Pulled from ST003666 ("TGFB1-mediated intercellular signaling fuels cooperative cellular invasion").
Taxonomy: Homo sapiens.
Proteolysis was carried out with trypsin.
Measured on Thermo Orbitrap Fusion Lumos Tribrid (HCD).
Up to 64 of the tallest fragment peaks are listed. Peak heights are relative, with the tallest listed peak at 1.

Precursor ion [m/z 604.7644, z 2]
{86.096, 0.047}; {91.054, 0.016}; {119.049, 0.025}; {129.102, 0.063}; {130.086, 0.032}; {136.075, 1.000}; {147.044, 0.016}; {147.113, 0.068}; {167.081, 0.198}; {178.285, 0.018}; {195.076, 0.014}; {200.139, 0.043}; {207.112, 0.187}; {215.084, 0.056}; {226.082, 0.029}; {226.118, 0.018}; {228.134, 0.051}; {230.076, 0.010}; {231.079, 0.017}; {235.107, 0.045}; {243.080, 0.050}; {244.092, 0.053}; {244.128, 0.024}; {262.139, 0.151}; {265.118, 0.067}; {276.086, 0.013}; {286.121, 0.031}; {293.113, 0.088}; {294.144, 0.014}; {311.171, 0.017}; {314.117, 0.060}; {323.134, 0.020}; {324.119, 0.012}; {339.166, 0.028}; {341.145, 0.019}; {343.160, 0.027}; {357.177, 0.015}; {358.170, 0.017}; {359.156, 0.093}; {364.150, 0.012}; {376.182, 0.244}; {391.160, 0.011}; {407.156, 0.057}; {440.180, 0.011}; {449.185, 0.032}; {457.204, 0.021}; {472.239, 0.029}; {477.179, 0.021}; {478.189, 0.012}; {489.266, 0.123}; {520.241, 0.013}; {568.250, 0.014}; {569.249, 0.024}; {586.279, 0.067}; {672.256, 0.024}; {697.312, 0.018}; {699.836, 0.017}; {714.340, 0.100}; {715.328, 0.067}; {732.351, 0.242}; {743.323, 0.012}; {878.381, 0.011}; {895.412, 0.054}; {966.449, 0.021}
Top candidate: [-17.0265]-QMAYENLNDK [99%]
PTMs: cyclisation to pyroglutamate on the N-terminus | Calculated monoisotopic mass: 1207.5179 Da | Matched intensity: 86% | Source protein: Secretogranin-2 (SCG2, P13521) | Species: Homo sapiens | Residues whose order the peaks leave open: Q1-M2, E5-N6
Marked peaks: Imm-Y = 136.075, y3 = 376.182, y6 = 732.351, int. AY-CO = 207.112, y2 = 262.139, y4 = 489.266, y6-H2O = 714.340, y3-NH3 = 359.156, int. YE = 293.113, y1 = 147.113, y6-NH3 = 715.328, y5-NH3 = 586.279, int. YE-CO = 265.118, y1-H2O = 129.102, b3 = 314.117, int. YEN = 407.156, a2 = 215.084, y7 = 895.412, int. EN = 244.092, int. NL = 228.134, b2 = 243.080, Imm-L/I = 86.096, int. AY = 235.107, int. NL-CO = 200.139, y1-NH3 = 130.086, a4 = 449.185, a3 = 286.121, int. EN-H2O = 226.082, y4-NH3 = 472.239, int. ENL-H2O = 339.166, int. LND = 343.160, y2-H2O = 244.128, b4 = 477.179, int. NLND = 457.204, y8 = 966.449, y3-H2O = 358.170, int. ENL = 357.177, int. YENL = 520.241, int. AYE = 364.150, int. AYEN = 478.189, y7-NH3 = 878.381, int. ND = 230.076